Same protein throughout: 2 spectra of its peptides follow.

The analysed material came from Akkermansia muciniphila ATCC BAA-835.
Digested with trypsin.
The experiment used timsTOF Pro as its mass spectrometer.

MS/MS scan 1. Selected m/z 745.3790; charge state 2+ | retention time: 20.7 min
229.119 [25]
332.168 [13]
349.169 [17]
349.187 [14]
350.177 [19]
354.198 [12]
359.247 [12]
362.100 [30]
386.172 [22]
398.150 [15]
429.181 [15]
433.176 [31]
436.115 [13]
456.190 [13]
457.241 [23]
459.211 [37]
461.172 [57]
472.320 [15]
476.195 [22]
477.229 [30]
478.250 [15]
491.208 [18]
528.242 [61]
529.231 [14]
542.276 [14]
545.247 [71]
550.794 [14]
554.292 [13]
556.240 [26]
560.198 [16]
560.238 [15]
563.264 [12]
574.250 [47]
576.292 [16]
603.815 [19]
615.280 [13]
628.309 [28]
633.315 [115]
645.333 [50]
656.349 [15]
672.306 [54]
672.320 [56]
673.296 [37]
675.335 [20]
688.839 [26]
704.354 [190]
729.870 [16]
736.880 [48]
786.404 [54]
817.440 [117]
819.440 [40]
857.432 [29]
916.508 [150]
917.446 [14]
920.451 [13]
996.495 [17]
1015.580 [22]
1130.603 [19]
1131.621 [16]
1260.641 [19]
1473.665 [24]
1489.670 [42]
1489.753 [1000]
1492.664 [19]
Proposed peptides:
1. LN[Deamidated]MDVVLAGVQSDK | firm, 98%
Annotation:
| m/z | ion |
|---|---|
| 349.169 | y3 |
| 477.229 | y4 |
| 576.292 | y5 |
| 633.315 | y6 |
| 704.354 | y7 |
| 817.440 | y8 |
| 916.508 | y9 |
| 1015.580 | y10 |
| 1130.603 | y11 |
| 688.839 | y13^2 |
| 229.119 | b2 |
| 574.250 | b5 |
| 786.404 | b7 |
| 857.432 | b8 |
| 459.211 | y4-18 |
| 556.240 | b5-18 |
| 996.495 | b10-17 |
| 332.168 | a3 |
| 736.880 | p-17^2 |
| 1489.753 | p |
| 362.100 | int(N[Deamidated]MD) |
| 461.172 | int(N[Deamidated]MDV) |

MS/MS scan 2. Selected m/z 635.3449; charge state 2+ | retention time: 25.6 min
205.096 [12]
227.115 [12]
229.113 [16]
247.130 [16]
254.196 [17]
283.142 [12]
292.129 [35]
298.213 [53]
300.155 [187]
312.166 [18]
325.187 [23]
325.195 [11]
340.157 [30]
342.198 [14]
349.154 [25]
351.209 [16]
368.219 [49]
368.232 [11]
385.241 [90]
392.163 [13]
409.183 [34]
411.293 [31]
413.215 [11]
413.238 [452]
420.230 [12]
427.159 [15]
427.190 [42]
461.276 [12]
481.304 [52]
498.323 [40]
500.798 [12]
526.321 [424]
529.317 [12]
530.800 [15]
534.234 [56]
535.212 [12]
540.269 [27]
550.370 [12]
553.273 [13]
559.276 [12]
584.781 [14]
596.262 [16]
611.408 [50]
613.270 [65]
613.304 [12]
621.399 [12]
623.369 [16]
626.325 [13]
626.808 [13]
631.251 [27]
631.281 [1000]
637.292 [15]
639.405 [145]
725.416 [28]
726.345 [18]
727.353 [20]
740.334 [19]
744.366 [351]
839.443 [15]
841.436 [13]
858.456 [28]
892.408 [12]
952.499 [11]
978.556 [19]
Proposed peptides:
1. LDALILPGGAGSW | firm, 99%
Annotation:
| m/z | ion |
|---|---|
| 205.096 | y1 |
| 292.129 | y2 |
| 349.154 | y3 |
| 534.234 | y6 |
| 631.281 | y7 |
| 744.366 | y8 |
| 300.155 | b3 |
| 413.238 | b4 |
| 526.321 | b5 |
| 639.405 | b6 |
| 978.556 | b11 |
| 613.270 | y7-18 |
| 839.443 | y9-18 |
| 621.399 | b6-18 |
| 385.241 | a4 |
| 611.408 | a6 |
| 283.142 | int(PGGA) |
| 298.213 | int(ALI) |
| 325.187 | int(LPGG) |
| 411.293 | int(ALIL) |
| 427.190 | int(PGGAGS) |

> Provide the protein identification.
DJ-1 family protein (Amuc_0946, B2UQP3).

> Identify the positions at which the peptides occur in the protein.
LNMDVVLAGVQSDK (27-40), LDALILPGGAGSW (63-75).

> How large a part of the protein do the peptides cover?
14% (27 of 187 residues).